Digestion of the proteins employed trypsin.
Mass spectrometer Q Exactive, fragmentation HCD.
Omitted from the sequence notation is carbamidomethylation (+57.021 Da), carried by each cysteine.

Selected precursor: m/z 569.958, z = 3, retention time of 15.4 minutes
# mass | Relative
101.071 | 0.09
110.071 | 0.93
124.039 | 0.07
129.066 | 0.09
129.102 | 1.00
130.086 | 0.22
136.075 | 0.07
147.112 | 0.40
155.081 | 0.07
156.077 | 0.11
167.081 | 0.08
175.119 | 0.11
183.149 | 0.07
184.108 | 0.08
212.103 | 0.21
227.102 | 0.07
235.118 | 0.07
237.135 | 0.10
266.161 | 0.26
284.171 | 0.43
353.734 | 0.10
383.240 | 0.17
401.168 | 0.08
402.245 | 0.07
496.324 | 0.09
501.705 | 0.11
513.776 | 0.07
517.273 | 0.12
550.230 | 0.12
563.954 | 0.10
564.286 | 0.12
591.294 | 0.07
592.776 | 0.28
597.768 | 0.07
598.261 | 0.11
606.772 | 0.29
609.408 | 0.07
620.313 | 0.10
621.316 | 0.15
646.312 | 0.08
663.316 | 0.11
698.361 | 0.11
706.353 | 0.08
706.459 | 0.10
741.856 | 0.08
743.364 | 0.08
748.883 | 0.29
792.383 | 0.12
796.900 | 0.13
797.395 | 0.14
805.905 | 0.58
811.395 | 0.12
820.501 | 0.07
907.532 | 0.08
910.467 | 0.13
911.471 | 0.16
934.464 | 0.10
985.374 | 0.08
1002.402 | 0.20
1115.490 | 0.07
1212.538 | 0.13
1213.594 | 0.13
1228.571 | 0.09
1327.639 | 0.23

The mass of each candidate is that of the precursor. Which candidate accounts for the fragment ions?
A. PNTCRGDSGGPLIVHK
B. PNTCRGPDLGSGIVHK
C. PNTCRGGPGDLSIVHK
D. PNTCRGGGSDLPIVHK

Pick A, PNTCRGDSGGPLIVHK. Matched fragment ions of the b and y series: 20 for A, 11 for B, 11 for C and 16 for D.

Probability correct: 99%
Explained peaks: y1-18 129.102, H immonium 110.071, y15^2 805.905, y2 284.171, y1 147.112, y14^2 748.883, b12^2 606.772, y2-18 266.161, y1-17 130.086, b2 212.103, b10 1002.402, y3 383.240, y15-17^2 797.395, y15-18^2 796.900, b12 1212.538, precursor-17^3 564.286, b11^2 550.230, y13^2 698.361, b10^2 501.705, b12-17^2 598.261, b13^2 663.316, int. VH 237.135, y6 706.459, y6^2 353.734, precursor-18^3 563.954, y4 496.324, a2 184.108, b10-17 985.374, y9 907.532, b7^2 401.168, int. GP 155.081, y5 609.408, y8-17^2 402.245, b12-18^2 597.768, y8 820.501